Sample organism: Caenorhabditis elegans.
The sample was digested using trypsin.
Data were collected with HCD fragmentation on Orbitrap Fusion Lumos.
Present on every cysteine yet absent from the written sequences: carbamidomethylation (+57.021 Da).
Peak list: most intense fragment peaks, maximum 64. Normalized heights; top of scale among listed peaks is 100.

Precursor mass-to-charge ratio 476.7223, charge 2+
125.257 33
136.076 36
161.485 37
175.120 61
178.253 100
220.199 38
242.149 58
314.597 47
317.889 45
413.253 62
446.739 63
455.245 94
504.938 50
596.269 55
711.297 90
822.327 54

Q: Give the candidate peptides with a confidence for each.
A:
1) LQDYEER | 0.95

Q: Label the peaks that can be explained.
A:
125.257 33 ?
136.076 36 imm Y
161.485 37 ?
175.120 61 y1
178.253 100 ?
220.199 38 ?
242.149 58 b2
314.597 47 ?
317.889 45 ?
413.253 62 ?
446.739 63 ?
455.245 94 ?
504.938 50 ?
596.269 55 y4
711.297 90 y5
822.327 54 y6-NH3

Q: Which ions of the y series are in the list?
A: y1, y4 and y5.

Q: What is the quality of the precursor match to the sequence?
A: The calculated m/z comes out at 476.7222, for an error of +0.3 ppm.

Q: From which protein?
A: TropoNin T (tnt-3, A0A4V6M4Y3), residues 925 to 931.